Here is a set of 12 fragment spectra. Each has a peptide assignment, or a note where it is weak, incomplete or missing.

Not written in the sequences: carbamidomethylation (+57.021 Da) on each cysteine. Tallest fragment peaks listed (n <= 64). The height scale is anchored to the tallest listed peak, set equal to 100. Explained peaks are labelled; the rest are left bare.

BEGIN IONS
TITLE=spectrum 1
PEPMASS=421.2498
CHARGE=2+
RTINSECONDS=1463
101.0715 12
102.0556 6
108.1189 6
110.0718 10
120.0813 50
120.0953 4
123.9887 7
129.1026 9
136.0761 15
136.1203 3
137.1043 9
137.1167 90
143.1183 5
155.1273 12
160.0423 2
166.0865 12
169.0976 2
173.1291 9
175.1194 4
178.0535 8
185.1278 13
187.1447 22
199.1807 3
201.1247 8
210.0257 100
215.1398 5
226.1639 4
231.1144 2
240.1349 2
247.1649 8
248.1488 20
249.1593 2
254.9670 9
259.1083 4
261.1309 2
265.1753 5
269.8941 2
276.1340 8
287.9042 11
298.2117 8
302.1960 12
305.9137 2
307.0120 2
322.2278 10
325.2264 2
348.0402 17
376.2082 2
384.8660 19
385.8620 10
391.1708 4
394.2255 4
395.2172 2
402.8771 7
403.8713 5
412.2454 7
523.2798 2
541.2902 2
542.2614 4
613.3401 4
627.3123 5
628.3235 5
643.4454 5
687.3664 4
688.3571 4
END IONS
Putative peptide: unknown

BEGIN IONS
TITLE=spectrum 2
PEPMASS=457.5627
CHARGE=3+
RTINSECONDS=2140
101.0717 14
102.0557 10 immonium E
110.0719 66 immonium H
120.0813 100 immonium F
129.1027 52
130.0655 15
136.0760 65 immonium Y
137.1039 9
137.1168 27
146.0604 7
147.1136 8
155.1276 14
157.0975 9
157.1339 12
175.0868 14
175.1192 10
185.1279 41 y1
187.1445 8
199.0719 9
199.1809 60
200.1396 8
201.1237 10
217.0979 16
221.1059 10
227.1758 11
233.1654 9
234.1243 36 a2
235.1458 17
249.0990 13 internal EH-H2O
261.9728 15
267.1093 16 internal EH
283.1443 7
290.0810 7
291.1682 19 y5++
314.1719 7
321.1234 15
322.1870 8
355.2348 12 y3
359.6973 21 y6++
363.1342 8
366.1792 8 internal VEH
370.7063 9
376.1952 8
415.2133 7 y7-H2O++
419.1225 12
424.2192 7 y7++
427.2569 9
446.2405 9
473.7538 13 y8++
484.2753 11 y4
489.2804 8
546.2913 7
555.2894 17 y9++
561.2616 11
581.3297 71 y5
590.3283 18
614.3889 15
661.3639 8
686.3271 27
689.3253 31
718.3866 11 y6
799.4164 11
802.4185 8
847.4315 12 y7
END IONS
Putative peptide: NFYVEHPEVAR(+10), 99%

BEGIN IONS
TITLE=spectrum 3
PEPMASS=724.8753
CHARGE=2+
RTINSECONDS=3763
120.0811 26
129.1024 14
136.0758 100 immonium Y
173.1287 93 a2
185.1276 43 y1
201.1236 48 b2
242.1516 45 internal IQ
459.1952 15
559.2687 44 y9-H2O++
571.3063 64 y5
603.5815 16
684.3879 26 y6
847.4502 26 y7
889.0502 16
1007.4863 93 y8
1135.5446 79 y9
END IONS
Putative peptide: LSIQCYLSALDR(+10), 99%

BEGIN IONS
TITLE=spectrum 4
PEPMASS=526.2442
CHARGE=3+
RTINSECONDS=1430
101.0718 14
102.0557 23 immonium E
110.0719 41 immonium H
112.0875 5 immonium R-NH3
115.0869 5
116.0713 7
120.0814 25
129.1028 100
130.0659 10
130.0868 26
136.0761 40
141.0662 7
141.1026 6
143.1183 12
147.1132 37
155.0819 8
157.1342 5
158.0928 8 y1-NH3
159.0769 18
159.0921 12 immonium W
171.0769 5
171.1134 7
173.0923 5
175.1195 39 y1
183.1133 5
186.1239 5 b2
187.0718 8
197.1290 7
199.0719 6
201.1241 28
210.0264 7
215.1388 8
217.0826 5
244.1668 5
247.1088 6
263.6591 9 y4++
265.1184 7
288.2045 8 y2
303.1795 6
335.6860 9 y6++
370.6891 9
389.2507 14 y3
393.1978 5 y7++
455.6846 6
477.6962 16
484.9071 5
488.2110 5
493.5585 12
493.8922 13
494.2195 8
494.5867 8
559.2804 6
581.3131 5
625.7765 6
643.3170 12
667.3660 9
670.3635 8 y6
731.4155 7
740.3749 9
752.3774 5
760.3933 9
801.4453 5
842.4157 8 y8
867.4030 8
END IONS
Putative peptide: KGM(ox)WSEGN(deam)GSHTIR, 90%; KGMW(ox)SEGN(deam)GSHTIR, 5%
The fragments leave the site open.

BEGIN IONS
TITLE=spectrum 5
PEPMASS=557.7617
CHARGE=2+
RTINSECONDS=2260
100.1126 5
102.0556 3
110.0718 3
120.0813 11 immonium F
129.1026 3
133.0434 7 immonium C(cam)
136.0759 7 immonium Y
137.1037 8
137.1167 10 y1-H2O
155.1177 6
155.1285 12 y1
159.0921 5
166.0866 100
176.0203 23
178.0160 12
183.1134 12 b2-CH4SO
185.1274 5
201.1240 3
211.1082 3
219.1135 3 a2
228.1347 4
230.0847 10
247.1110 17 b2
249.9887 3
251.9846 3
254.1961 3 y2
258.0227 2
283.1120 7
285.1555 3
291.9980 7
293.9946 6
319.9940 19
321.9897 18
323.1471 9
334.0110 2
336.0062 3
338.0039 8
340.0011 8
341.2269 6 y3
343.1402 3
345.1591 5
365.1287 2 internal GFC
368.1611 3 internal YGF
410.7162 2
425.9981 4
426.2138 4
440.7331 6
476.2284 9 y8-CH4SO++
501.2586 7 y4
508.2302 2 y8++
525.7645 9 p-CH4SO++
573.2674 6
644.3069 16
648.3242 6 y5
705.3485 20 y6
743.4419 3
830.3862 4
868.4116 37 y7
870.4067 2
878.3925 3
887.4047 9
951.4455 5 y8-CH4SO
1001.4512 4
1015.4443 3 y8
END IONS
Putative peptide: VM(ox)YGFCSVK(+8), 99%

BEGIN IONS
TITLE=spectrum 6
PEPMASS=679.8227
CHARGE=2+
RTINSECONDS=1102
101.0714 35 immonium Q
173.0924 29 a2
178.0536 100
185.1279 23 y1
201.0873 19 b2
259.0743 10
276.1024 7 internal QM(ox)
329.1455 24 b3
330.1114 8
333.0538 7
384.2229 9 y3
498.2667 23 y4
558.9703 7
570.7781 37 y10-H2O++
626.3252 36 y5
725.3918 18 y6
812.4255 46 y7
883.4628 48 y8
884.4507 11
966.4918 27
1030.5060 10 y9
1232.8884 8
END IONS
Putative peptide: AEQM(ox)ASVQNAQR(+10), 99%

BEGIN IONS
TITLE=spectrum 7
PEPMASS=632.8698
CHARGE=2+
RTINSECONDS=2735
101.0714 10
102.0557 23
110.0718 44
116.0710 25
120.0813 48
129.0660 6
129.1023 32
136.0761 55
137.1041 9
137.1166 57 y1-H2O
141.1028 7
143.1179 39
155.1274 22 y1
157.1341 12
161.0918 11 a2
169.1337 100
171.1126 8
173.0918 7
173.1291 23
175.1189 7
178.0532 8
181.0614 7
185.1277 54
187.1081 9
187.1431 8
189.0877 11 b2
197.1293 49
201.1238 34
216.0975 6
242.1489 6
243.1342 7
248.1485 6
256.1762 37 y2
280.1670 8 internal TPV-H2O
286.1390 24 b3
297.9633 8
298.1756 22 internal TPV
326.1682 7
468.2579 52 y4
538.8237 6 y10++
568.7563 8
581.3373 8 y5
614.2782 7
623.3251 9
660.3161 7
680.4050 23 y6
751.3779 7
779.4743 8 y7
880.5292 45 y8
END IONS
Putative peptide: STPVTVVLPDTK(+8), 99%

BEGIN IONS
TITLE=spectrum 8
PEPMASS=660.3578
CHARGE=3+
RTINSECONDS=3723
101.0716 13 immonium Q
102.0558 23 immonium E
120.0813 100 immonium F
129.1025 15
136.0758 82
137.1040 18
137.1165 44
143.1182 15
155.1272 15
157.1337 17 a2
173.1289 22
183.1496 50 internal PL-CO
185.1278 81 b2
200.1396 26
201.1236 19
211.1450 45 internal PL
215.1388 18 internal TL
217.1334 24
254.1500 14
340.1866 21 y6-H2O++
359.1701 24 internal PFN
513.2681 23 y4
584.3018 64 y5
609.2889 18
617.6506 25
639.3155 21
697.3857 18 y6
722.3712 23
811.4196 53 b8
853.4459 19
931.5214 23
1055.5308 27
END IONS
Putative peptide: IAPLEEGTLPFNLAEAQR(+10), 90%

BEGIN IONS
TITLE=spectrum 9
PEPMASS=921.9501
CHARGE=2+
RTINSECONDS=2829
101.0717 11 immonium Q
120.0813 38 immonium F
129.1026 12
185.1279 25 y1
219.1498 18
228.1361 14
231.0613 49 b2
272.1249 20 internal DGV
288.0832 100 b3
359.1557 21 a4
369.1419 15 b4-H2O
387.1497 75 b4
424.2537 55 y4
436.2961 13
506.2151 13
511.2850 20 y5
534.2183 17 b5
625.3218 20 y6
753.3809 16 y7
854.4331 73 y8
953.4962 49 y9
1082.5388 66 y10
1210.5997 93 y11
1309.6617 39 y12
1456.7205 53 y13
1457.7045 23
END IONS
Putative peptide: DDGVFVQEVTQNSPAAR(+10), 99%

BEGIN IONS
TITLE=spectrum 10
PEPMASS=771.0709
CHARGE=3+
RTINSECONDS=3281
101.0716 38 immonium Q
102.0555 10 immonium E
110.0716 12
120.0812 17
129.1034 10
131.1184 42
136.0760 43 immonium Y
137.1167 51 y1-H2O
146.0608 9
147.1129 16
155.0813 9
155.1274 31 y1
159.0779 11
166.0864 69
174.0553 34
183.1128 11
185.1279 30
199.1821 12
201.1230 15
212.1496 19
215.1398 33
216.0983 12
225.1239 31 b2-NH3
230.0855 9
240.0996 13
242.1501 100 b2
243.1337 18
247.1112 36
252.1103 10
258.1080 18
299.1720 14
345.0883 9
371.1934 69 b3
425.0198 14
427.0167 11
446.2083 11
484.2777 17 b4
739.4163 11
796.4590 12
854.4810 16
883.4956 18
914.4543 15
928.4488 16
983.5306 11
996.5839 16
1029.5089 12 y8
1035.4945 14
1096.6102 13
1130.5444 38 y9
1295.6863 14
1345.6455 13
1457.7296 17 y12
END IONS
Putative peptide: IQEIIEQLDVTTSEYEK(+8)EK(+8), 90%

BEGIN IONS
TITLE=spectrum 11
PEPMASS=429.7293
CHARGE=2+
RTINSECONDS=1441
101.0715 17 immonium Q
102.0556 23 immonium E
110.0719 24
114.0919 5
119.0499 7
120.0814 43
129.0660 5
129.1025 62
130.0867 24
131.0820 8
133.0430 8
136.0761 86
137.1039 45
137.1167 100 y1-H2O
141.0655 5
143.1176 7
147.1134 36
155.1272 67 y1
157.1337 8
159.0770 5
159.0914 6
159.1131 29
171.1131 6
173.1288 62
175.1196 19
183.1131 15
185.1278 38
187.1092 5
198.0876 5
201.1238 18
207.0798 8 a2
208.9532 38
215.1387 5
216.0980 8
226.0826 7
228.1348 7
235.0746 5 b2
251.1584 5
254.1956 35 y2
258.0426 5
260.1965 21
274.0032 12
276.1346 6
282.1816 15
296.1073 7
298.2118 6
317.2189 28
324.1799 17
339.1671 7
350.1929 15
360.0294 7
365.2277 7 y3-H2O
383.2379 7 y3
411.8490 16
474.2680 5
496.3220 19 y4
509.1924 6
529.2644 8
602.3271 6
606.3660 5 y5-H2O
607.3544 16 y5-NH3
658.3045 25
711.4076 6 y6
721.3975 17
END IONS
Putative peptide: M(ox)SQLEVK(+8), 90%

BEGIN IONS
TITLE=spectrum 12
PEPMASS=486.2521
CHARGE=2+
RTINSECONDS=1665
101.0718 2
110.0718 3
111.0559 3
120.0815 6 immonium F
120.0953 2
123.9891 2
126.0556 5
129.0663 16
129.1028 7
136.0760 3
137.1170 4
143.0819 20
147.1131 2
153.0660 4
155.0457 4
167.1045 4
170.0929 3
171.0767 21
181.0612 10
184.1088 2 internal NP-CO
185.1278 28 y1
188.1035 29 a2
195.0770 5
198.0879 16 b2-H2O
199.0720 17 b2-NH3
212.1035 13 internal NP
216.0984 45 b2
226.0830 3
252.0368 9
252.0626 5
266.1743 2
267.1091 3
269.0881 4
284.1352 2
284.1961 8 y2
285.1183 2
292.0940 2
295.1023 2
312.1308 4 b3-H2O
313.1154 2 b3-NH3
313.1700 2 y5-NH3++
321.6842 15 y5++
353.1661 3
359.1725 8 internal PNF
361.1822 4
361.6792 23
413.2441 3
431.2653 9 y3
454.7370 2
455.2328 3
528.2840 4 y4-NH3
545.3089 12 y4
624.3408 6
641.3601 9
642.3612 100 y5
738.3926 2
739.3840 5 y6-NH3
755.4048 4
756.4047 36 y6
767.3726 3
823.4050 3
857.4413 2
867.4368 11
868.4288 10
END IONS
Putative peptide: NTNPNFVR(+10), 99%

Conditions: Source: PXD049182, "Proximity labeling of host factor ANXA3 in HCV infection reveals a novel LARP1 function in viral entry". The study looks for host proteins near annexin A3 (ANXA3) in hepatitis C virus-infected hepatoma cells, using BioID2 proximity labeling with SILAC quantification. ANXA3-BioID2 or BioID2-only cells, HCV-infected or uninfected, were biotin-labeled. Recorded for this sample: organism: Homo sapiens; hepatitis C virus; strain: Huh7.5; material: cell lysate streptavidin pull-down; extract: biotinylated proteins, streptavidin enrichment, in-gel trypsin digest. The sample was digested using trypsin. Acquisition: HCD on Q Exactive.